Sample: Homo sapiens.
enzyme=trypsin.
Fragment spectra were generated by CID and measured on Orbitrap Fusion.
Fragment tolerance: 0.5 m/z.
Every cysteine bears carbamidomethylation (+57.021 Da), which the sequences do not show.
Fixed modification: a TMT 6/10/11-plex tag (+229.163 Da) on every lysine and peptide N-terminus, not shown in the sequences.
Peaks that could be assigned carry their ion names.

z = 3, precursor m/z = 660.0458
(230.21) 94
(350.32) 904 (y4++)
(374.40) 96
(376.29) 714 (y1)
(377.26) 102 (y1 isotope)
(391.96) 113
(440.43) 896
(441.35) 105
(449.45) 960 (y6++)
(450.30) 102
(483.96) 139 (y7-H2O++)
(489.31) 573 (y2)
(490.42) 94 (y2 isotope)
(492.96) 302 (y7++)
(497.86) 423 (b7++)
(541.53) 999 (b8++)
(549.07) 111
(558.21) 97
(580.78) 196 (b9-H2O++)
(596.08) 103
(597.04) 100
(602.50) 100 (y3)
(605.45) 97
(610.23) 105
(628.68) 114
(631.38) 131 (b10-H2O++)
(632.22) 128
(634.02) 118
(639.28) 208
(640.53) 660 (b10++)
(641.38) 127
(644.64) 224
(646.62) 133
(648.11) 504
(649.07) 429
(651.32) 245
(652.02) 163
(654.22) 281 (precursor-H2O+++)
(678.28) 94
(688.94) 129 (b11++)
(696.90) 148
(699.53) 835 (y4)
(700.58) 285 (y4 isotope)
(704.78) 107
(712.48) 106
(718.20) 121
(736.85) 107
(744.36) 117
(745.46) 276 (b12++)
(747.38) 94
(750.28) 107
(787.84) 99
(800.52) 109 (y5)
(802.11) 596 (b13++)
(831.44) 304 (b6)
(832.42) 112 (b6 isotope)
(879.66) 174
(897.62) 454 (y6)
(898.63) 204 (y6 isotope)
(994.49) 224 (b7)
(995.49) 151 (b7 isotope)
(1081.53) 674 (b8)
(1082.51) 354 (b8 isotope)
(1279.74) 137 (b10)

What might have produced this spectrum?
LGSESQYSPTPLLK
Confidence: 99%